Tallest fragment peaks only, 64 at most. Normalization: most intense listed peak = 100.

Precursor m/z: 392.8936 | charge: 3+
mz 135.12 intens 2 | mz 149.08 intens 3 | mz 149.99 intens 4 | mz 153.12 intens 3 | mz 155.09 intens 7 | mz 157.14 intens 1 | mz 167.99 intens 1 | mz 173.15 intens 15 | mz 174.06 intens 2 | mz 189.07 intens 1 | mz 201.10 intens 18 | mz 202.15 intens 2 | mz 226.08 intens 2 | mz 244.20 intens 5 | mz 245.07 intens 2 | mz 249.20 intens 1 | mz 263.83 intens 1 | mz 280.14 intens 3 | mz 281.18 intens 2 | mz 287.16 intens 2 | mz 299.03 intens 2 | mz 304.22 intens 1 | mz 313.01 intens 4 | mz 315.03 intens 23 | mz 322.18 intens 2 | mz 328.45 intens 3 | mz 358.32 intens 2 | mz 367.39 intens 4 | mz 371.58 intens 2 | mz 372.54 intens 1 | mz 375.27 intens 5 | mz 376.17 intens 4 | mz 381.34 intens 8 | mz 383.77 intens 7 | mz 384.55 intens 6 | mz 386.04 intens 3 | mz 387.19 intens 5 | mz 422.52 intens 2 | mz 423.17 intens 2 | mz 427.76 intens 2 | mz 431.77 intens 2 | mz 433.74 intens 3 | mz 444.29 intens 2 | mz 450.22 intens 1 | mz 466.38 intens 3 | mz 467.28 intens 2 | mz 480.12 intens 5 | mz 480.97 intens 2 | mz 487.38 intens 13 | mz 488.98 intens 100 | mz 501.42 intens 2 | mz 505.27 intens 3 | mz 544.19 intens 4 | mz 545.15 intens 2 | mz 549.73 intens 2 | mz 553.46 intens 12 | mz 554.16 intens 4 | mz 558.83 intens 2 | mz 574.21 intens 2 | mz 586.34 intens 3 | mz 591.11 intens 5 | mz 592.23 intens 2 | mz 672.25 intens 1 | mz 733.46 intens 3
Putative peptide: AENEFVTVK[Label:13C(6)]K[Label:13C(6)] (near certain, 99%)
Precursor error: +0.1 ppm; Backbone bonds with an ion: 7 of 9; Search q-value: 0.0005
Ion assignments:
ion	m/z
y1+	153.12
a2+	173.15
b2+	201.10
b3+	315.03
y6++	367.39
y7++	431.77
b4+	444.29
y4+	487.38
y8++	488.98
y9++	553.46
y5+	586.34
b5+	591.11
b5+ 13C	592.23
y6+	733.46

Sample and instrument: Derived from Mus musculus. The sample: treatment: pulsed SILAC heavy lysine diet. The enzyme used for digestion was trypsin. The experiment used CID for fragmentation. Expect fragment mass errors of up to 0.5 m/z.